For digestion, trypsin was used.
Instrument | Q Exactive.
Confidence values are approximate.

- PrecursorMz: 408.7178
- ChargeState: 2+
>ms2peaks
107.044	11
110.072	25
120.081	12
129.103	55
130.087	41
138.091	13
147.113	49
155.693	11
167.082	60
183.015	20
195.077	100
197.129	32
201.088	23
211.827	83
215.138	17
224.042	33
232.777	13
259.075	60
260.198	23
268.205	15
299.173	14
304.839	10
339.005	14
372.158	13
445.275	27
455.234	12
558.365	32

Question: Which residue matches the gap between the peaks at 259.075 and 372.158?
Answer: Subtraction gives 113.083, which matches the residue mass of leucine or isoleucine (L/I) (113.084).

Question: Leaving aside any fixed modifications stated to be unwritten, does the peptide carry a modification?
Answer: Yes, it bears cyclisation to pyroglutamate on the N-terminus and oxidation on M2.

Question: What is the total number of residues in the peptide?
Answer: 7 residues in total.

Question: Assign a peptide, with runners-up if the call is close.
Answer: (-17.03)-QM(+15.99)LANIK
Match confidence: confident, 99%
Also possible: none

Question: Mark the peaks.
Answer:
mz,ion
129.103,y1-H2O
130.087,y1-NH3
147.113,y1
195.077,b2-CH4SO
259.075,b2
260.198,y2
299.173,int(LAN)
372.158,b3
445.275,y4
558.365,y5